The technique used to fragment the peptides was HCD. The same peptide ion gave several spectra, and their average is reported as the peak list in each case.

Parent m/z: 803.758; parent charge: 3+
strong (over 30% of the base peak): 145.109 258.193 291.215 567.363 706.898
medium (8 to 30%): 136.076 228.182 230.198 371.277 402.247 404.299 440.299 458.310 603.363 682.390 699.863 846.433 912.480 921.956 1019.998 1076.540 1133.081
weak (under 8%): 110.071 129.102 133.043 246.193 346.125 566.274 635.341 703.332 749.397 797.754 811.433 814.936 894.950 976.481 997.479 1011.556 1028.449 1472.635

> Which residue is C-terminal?
Residue: lysine (K).

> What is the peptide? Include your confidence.
(+144.10)-LISYC(+57.02)TDK(+144.10)EVTEDYIK(+144.10)
Conf.: almost certain

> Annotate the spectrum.
291.215: y1
404.299: y2
567.363: y3
682.390: y4
811.433: y5
912.480: y6
1011.556: y7
706.898: y9^2
814.936: y11^2
894.950: y12^2
976.481: y13^2
1019.998: y14^2
1076.540: y15^2
258.193: b1
371.277: b2
458.310: b3
997.479: b7
635.341: b8^2
699.863: b9^2
749.397: b10^2
921.956: b13^2
440.299: b3-H2O
603.363: b4-H2O
230.198: a1
797.754: precursor-H2O^3
346.125: int(TED)
402.247: int(K(+144.10)E)
133.043: C(cam) immonium
136.076: Y immonium
145.109: whole tag

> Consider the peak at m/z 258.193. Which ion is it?
The ion b1 accounts for m/z 258.193: the first residue (L), charge 1+.

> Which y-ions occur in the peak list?
y1, y2, y3, y4, y5, y6, y7, y9, y11, y12, y13, y14 and y15.

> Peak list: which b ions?
b1, b2, b3, b7, b8, b9, b10 and b13.